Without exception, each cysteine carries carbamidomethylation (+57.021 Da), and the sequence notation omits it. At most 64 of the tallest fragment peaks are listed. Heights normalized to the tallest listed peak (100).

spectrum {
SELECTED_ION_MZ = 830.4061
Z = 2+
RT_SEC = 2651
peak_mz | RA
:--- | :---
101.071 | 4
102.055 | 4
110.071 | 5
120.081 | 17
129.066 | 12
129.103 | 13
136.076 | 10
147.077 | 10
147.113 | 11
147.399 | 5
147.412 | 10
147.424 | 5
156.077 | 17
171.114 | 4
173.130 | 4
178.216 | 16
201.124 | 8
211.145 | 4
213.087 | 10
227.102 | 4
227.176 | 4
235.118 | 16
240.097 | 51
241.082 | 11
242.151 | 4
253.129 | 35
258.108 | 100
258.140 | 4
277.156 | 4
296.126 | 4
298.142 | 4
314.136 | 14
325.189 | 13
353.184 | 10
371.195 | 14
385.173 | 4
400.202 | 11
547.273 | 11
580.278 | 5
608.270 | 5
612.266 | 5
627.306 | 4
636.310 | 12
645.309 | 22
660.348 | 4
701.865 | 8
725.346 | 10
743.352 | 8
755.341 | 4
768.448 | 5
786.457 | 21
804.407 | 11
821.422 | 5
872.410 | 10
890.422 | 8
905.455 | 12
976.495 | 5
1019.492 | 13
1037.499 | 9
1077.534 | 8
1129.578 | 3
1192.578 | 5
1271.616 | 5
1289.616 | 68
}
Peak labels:
imm. Q	101.07
a1+	102.06
imm. H	110.07
imm. F	120.08
y1+	156.08
internal SI-CO	173.13
internal SI	201.12
internal IP	211.15
internal PD	213.09
y2-H2O+	235.12
b2-H2O+	240.10
b2-NH3+	241.08
internal QI	242.15
y2+	253.13
b2+	258.11
internal PDT-H2O	296.13
internal PDT	314.14
b3-H2O+	353.18
b3+	371.20
internal PDTA	385.17
y3+	400.20
y4+	547.27
y12-H2O++	636.31
y12++	645.31
y5+	660.35
y13++	701.87
b7+	755.34
y7+	804.41
y8+	905.46
y9+	976.50
y10+	1077.53
y11+	1192.58
y12-H2O+	1271.62
y12+	1289.62
Potential peptides:
1) EQIPDTATGSIFFPH	99%
Molecular formula: C76H110N18O24; Calculated mass: 1658.7940 Da; Intensity explained: 69%; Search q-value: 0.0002; Precursor neutral mass: 1658.798 Da; Cleavage: one end was not made by the enzyme

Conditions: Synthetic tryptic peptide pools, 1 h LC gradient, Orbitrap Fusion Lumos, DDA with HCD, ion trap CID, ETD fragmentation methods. Sample details: run type: standard; material: synthetic tryptic peptide pool. MS/MS fragmentation: HCD. Sample: chemically synthesised peptides.